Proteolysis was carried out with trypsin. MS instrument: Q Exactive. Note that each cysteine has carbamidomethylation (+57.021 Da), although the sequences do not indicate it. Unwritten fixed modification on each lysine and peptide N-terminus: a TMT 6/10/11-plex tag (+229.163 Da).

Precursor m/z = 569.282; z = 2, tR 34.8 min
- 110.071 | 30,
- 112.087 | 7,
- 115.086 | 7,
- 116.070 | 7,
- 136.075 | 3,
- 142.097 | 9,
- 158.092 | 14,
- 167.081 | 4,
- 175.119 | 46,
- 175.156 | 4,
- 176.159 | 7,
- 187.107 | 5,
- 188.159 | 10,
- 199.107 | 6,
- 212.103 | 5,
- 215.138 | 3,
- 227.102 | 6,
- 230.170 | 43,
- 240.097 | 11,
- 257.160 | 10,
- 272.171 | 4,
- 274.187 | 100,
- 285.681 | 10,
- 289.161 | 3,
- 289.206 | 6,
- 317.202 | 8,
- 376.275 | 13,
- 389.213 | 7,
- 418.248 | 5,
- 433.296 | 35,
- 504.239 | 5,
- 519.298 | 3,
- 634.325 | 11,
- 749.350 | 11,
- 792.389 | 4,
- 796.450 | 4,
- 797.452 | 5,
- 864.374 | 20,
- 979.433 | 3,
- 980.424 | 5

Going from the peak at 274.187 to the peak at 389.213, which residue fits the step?
The interval measures 115.026 and matches aspartate (D), residue mass 115.027.

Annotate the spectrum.
y2 (274.187), y1 (175.119), intact tag (230.170), b6 (864.374), y1-NH3 (158.092), b4 (634.325), b5 (749.350), y2-NH3 (257.160), b1 (317.202), immonium R-NH3 (112.087), y3 (389.213), a1 (289.206), b2 (418.248), y4 (504.239), b3 (519.298)

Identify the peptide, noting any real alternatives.
1. STTDN[Deamidated]DVR: 99%

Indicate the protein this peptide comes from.
Ankycorbin (RAI14, Q9P0K7), residues 423 to 430.

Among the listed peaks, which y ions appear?
y1, y2, y3 and y4.

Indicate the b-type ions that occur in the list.
b1, b2, b3, b4, b5 and b6.

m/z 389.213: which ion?
m/z 389.213 is labelled y3, which refers to the last 3 residues (DVR), charge 1+.